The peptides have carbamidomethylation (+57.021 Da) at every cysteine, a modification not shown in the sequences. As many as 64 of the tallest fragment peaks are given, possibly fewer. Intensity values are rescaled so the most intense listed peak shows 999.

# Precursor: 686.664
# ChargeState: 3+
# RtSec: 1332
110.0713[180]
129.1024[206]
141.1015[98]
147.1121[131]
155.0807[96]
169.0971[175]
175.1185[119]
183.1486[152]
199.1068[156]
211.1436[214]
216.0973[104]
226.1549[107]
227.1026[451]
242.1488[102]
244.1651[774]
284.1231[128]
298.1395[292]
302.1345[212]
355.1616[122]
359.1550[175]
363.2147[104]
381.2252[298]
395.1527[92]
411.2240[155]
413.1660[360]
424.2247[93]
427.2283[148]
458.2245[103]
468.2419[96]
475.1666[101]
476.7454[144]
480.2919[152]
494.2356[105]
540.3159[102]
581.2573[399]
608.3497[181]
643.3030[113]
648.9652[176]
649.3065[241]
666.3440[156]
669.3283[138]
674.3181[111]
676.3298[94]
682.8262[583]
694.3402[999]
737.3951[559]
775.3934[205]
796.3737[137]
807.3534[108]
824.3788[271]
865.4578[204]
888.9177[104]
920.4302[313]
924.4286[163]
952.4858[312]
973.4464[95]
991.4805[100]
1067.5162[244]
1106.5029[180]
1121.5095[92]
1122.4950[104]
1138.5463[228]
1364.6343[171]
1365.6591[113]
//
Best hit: LPAEGPEPEADSQEQVHPK
Confidence: very high
Modified residues: none | Cleavages seen: 16 of 18 | Measured neutral mass: 2056.970 Da | Stretches of unproven order: P6-E7, P8-E9
Labelled peaks: 110.0713 immonium H | 129.1024 y1-H2O | 141.1015 PA-CO internal | 147.1121 y1 | 155.0807 GP internal | 169.0971 PA internal | 183.1486 a2 | 199.1068 PE-CO internal | 211.1436 b2 | 216.0973 SQ internal | 226.1549 y2-H2O | 227.1026 PE internal | 244.1651 y2 | 284.1231 EGP internal | 298.1395 PAE internal | 355.1616 PAEG internal | 363.2147 y3-H2O | 381.2252 y3 | 411.2240 b4 | 413.1660 EGPE internal | 424.2247 y7-H2O++ | 468.2419 b5 | 476.7454 y8++ | 480.2919 y4 | 494.2356 EQVH internal | 581.2573 PAEGPE internal | 608.3497 y5 | 648.9652 y18+++ | 666.3440 a7 | 674.3181 y12-NH3++ | 676.3298 b7-H2O | 682.8262 y12++ | 694.3402 b7 | 737.3951 y6 | 824.3788 y15++ | 865.4578 y7 | 888.9177 y16++ | 920.4302 b9 | 924.4286 y17++ | 952.4858 y8 | 973.4464 b10-H2O | 991.4805 b10 | 1067.5162 y9 | 1106.5029 b11 | 1121.5095 y10-NH3 | 1138.5463 y10 | 1364.6343 y12

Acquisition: Recorded for this sample: run type: standard. The spectra were recorded with HCD fragmentation. Source: synthetic peptides.